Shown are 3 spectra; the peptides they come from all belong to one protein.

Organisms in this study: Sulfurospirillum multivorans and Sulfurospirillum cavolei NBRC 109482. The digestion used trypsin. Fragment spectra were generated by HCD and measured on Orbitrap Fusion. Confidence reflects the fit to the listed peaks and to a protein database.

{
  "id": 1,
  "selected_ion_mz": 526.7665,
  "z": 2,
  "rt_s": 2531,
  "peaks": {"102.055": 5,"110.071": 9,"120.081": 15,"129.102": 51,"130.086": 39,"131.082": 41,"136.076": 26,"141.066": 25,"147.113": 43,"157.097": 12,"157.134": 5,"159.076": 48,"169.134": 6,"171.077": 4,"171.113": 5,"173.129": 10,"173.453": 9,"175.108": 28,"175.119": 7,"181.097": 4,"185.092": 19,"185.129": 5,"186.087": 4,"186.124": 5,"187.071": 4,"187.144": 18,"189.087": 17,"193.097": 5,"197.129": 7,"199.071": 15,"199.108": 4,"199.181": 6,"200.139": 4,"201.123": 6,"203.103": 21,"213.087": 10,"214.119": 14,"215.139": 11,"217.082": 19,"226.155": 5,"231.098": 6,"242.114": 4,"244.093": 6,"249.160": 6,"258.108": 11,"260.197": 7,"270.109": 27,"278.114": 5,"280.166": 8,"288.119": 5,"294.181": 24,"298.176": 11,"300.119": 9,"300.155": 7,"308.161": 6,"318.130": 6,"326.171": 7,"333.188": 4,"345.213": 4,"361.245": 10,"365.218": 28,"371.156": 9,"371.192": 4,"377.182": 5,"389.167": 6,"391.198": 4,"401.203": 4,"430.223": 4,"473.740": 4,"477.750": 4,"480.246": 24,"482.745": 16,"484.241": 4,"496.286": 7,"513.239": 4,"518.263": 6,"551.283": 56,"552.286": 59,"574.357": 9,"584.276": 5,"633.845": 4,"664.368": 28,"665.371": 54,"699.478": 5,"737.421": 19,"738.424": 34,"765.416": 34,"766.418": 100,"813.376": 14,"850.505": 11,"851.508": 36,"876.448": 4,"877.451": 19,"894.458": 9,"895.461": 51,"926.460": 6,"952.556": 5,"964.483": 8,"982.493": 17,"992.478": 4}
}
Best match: ASETLADAFK
Est. probability: 99%
Peak annotations:
  102.055 Imm-E
  120.081 Imm-F
  129.102 y1-18
  130.086 y1-17
  131.082 a2
  141.066 b2-18
  147.113 y1
  159.076 b2
  258.108 internal-ADA
  270.109 b3-18
  288.119 b3
  294.181 y2
  300.119 internal-SET-18
  300.155 internal-LAD
  318.130 internal-SET
  365.218 y3
  371.156 b4-18
  371.192 internal-LADA
  389.167 b4
  401.203 internal-TLAD
  480.246 y4
  484.241 b5-18
  551.283 y5
  664.368 y6
  765.416 y7
  876.448 y8-18
  894.458 y8

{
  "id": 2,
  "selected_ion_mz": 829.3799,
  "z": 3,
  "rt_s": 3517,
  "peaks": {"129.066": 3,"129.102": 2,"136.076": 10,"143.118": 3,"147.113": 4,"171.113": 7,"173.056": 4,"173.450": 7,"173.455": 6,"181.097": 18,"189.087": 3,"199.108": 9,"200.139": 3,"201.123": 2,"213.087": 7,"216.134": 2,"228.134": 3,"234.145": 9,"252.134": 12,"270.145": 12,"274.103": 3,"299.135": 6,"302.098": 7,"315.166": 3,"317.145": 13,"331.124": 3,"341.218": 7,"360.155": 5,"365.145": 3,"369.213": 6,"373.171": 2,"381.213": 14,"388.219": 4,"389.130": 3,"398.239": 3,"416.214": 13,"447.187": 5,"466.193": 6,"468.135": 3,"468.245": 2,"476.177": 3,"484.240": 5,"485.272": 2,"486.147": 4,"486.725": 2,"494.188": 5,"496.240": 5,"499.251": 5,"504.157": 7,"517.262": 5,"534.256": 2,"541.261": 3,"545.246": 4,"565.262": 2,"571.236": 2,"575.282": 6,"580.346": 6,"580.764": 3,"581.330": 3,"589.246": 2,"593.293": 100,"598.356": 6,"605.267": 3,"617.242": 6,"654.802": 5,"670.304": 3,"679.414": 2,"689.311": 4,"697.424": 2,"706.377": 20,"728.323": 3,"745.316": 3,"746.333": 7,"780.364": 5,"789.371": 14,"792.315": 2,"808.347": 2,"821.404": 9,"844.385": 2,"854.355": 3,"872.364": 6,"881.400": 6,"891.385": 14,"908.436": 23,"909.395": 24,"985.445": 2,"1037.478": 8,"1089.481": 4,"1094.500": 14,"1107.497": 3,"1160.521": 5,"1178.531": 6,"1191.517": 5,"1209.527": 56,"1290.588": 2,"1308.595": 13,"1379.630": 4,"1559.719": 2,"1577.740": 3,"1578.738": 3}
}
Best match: TSQVTGDGYPTAVN(+0.98)GESDIPDFSK
Est. probability: 99%
Peak annotations:
  129.102 y1-18
  136.076 Imm-Y
  143.118 internal-AV-28
  147.113 y1
  171.113 internal-AV
  173.056 internal-GD
  181.097 internal-PT-18
  189.087 b2
  199.108 internal-PT
  200.139 internal-QV-28
  201.123 internal-VT
  213.087 internal-PD
  216.134 y2-18
  228.134 internal-QV
  234.145 y2
  252.134 internal-PTA-18
  270.145 internal-PTA
  274.103 internal-TGD
  299.135 b3-18
  302.098 internal-N(+0.98)GE
  315.166 internal-SQV
  317.145 b3
  331.124 internal-TGDG
  360.155 internal-PDF
  369.213 internal-PTAV
  373.171 internal-VTGD
  381.213 y3
  388.219 a4
  389.130 internal-N(+0.98)GES
  416.214 b4
  447.187 internal-PDFS
  484.240 internal-PTAVN(+0.98)
  496.240 y4
  499.251 b5-18
  517.262 b5
  541.261 internal-PTAVN(+0.98)G
  575.282 y5-18
  593.293 y5
  605.267 y11(2+)
  654.802 y12(2+)
  689.311 b7
  706.377 y6
  728.323 b8-18
  746.333 b8
  780.364 y15-18(2+)
  789.371 y15(2+)
  821.404 y7
  881.400 a9
  891.385 b9-18
  908.436 y8
  909.395 b9
  985.445 y19(2+)
  1037.478 y9
  1089.481 b11-18
  1094.500 y10
  1107.497 b11
  1160.521 b12-18
  1178.531 b12
  1191.517 y11-18
  1209.527 y11
  1290.588 y12-18
  1308.595 y12
  1379.630 y13
  1559.719 y15-18
  1577.740 y15
  1578.738 y15 isotope

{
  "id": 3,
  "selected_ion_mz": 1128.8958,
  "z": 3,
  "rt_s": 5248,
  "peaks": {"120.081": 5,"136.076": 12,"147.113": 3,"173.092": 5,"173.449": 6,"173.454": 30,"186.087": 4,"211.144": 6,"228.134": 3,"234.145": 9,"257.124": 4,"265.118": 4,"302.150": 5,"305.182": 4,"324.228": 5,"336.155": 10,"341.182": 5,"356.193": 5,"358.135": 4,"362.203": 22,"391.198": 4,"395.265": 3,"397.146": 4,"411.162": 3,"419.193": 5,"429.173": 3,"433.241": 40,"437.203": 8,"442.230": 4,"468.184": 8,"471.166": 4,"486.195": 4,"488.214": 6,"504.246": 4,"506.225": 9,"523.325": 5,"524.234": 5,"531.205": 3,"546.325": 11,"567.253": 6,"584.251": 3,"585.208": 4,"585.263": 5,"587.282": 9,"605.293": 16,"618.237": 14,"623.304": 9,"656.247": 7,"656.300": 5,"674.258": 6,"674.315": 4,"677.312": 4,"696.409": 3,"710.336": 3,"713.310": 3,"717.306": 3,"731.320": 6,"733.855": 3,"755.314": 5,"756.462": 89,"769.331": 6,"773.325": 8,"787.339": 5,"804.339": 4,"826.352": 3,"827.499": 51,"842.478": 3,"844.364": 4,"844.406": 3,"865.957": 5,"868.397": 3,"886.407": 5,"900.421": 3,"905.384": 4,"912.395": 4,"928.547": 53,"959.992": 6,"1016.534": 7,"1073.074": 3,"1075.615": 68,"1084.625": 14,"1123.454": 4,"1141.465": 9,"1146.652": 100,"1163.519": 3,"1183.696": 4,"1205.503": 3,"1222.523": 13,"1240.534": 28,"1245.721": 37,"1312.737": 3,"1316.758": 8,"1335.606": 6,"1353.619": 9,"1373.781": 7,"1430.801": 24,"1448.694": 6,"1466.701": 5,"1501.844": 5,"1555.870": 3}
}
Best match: TAYTSVSSDDNVILGMGN(+0.98)GAGGAVAFTAPLIAGASK
Est. probability: 90%
Peak annotations:
  120.081 Imm-F
  136.076 Imm-Y
  147.113 y1
  173.092 b2
  186.087 internal-GAG
  211.144 internal-PL
  228.134 internal-GAV
  234.145 y2
  257.124 internal-AGGA
  265.118 internal-YT
  305.182 y3
  324.228 internal-PLI
  336.155 b3
  362.203 y4
  391.198 internal-AFTA
  395.265 internal-APLI
  419.193 b4-18
  433.241 y5
  437.203 b4
  442.230 internal-DNVI
  506.225 b5-18
  523.325 internal-PLIAGA
  524.234 b5
  546.325 y6
  605.293 b6-18
  623.304 b6
  710.336 b7
  756.462 y8
  827.499 y9
  865.957 y20(2+)
  912.395 b9
  928.547 y10
  959.992 y22(2+)
  1016.534 y23(2+)
  1073.074 y24(2+)
  1075.615 y11
  1123.454 b11-18
  1141.465 b11
  1146.652 y12
  1222.523 b12-18
  1240.534 b12
  1245.721 y13
  1316.758 y14
  1335.606 b13-18
  1353.619 b13
  1373.781 y15
  1430.801 y16
  1448.694 b14-18
  1466.701 b14
  1501.844 y17

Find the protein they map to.
Outer membrane porin (SMUL_0627, A0AA86ALN7, Sulfurospirillum multivorans).

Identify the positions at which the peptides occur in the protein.
ASETLADAFK (23-32), TSQVTGDGYPTAVNGESDIPDFSK (171-194), TAYTSVSSDDNVILGMGNGAGGAVAFTAPLIAGASK (305-340).

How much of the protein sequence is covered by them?
70 of 442 residues, which is 16%.